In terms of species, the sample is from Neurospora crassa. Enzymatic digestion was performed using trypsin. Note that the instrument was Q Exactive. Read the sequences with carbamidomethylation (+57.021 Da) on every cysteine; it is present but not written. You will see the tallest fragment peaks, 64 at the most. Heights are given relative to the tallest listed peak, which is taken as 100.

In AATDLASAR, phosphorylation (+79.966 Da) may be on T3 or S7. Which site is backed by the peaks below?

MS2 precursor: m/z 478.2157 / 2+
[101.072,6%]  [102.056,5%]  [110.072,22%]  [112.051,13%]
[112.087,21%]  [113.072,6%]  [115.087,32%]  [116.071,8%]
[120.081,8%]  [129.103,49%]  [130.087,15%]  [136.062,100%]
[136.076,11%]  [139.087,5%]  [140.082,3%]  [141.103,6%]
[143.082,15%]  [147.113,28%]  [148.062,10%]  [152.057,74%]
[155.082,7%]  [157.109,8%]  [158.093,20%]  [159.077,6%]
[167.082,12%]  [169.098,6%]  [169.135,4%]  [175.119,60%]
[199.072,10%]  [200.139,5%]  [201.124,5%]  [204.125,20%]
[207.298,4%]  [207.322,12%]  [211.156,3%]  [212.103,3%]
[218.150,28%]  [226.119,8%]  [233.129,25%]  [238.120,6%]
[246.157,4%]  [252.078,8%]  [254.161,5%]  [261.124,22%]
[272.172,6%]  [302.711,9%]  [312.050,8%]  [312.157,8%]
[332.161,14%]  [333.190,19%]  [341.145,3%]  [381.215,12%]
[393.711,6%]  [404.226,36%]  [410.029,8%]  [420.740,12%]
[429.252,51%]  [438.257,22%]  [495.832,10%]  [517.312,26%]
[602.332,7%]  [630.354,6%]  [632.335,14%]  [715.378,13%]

T3 bears the modification, and the peptide is AAT(+79.97)DLASAR. What is seen for y3 at 333.190, y4 at 404.226 and y5 at 517.312 fits T3 and does not fit S7.

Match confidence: 0.99
Identified fragments: 175.12 [y1], 404.23 [y4], 115.09 [a2], 517.31 [y5], 112.09 [imm. R-NH3], 158.09 [y1-NH3], 333.19 [y3], 143.08 [b2], 632.34 [y6], 715.38 [y7-H3PO4], 226.12 [b3-H3PO4], 157.11 [y1-H2O], 393.71 [y8-H3PO4^2], 246.16 [y2], 341.15 [b4-H3PO4]